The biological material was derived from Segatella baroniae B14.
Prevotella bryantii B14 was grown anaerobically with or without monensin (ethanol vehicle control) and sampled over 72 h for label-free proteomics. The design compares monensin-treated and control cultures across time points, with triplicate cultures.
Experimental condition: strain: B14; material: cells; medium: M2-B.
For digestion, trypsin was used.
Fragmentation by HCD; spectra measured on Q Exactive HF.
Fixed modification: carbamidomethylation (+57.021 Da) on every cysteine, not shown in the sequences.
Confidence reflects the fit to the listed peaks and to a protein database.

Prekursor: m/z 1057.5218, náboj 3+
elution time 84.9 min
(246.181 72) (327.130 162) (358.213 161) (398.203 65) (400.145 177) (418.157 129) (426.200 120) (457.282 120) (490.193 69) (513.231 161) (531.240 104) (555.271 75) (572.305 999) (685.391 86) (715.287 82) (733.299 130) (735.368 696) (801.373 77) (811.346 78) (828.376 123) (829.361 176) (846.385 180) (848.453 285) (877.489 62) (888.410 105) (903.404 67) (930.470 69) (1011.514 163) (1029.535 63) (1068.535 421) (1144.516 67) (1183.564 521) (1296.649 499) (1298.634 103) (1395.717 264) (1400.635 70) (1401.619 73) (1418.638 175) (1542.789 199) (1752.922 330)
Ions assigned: 246.181 = y2 +VK, 572.305 = y5 +PND, 735.368 = y6 +Y, 848.453 = y7 +I, 1011.514 = y8 +Y, 1068.535 = y9 +G, 1183.564 = y10 +D, 1296.649 = y11 +I, 1395.717 = y12 +V, 1542.789 = y13 +F, 1752.922 = y15 +PL, 418.157 = b4, 531.240 = b5 +L, 733.299 = b7 +SD, 846.385 = b8 +I, 903.404 = b9 +G, 1418.638 = b14, 400.145 = b4-H2O, 513.231 = b5-H2O, 715.287 = b7-H2O, 828.376 = b8-H2O, 829.361 = b8-NH3, 1144.516 = b12-H2O, 1400.635 = b14-H2O, 1401.619 = b14-NH3, 327.130 = internal PND, 358.213 = internal PLF, 426.200 = internal PNDV, 457.282 = internal PLFV, 490.193 = internal YPND, 685.391 = internal PLFVID
Match: DTNSLSDIGSTAQQPLFVIDGYIYPNDVK - firm, 99%
Mods: none; Formula: C141H216N34O49; Calculated monoisotopic mass: 3169.5455 Da; Explained intensity: 91%; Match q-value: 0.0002; Protein match: TonB-dependent receptor, plug (PBR_1734, D8DW13); Protein positions: 81-109; Protein's organism: Segatella baroniae; Order not fixed by the main ion series: D1-S4, S6-D7, S10-Q14, P15-L16, P25-D27, V28-K29